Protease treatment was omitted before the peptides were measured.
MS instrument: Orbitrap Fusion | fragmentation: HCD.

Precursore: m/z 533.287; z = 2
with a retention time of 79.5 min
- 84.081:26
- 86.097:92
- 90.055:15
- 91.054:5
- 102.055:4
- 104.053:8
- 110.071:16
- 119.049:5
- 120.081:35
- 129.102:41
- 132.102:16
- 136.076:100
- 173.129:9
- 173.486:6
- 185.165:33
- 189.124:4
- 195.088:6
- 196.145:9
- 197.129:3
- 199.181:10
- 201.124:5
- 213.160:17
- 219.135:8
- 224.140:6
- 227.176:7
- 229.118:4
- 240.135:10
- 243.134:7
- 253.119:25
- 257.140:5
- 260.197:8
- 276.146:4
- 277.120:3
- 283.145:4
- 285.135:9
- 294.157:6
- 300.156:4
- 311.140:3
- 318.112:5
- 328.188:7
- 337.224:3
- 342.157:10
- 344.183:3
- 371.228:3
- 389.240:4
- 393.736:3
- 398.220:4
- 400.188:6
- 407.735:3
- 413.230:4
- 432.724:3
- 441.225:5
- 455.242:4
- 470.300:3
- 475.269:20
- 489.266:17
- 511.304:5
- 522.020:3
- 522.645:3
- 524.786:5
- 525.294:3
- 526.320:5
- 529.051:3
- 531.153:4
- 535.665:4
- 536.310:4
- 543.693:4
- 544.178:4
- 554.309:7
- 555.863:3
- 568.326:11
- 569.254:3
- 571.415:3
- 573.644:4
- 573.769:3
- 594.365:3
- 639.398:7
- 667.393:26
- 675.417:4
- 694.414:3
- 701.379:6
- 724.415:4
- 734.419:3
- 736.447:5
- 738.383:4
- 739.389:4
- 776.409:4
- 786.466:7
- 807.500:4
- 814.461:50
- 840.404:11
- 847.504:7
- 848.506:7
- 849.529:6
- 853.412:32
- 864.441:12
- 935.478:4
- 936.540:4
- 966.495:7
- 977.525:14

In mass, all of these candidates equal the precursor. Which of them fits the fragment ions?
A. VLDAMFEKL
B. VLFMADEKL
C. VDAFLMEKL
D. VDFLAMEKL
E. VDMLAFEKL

Answer: A, VLDAMFEKL.

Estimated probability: 0.99
Interpreted peaks: K-17 immonium at 84.08, L/I immonium at 86.10, E immonium at 102.06, M immonium at 104.05, F immonium at 120.08, y(1) at 132.10, a(2) at 185.17, b(2) at 213.16, y(2) at 260.20, LDA internal at 300.16, DAM internal at 318.11, b(3) at 328.19, y(3)-18 at 371.23, y(3) at 389.24, y(4) at 536.31, y(6) at 738.38, y(7) at 853.41, y(8) at 966.50
Another precursor seems to contribute: ILFHGVFYA, 2+, precursor 533.79. Ions: y(1) at 90.06, b(2) at 227.18, y(2) at 253.12, y(3) at 400.19, b(4) at 511.30, b(5) at 568.33, b(6) at 667.39, b(7) at 814.46, y(7) at 840.40, b(8) at 977.53